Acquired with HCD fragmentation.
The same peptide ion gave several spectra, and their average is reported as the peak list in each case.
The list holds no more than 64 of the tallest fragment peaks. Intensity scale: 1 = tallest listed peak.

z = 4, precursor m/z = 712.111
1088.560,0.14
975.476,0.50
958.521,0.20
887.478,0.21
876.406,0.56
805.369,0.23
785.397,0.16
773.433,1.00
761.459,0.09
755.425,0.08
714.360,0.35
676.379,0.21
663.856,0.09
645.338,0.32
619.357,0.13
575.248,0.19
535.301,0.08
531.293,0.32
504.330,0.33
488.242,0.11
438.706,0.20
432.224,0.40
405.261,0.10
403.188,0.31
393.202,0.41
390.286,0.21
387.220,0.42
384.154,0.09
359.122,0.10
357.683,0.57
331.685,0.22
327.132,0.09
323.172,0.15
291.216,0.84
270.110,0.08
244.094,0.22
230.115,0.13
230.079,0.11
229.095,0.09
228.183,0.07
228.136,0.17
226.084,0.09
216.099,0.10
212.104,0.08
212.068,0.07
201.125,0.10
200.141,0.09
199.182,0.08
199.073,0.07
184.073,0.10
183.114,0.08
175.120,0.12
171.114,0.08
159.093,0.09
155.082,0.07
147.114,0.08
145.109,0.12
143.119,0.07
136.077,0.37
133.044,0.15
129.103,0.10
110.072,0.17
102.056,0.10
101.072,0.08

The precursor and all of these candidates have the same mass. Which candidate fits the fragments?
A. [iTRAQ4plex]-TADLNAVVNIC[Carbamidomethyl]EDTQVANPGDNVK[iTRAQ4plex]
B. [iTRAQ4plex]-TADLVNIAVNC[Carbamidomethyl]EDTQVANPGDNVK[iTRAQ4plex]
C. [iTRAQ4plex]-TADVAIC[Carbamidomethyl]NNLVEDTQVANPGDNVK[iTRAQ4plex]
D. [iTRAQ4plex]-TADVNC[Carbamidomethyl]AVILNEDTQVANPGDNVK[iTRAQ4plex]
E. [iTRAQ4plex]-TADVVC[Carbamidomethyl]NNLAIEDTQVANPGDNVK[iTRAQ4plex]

Answer: D

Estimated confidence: 0.99
Fragment annotation:
- imm(Q), 101.072
- imm(E), 102.056
- imm(C(cam)), 133.044
- internal-AV-CO, 143.119
- whole tag, 145.109
- internal-PG, 155.082
- internal-AV, 171.114
- internal-LN-CO, 200.141
- internal-NP, 212.104
- internal-NE-CO, 216.099
- internal-NE-H2O, 226.084
- internal-LN, 228.136
- internal-DN, 230.079
- internal-TQ, 230.115
- internal-NE, 244.094
- internal-PGD, 270.110
- y1, 291.216
- internal-NED, 359.122
- internal-NPGD, 384.154
- y6++, 387.220
- y2, 390.286
- b3, 432.224
- y3, 504.330
- b4, 531.293
- y4, 619.357
- b5, 645.338
- y5, 676.379
- y6-H2O, 755.425
- y6, 773.433
- b6, 805.369
- b7, 876.406
- y7, 887.478
- y8, 958.521
- b8, 975.476
- b9, 1088.560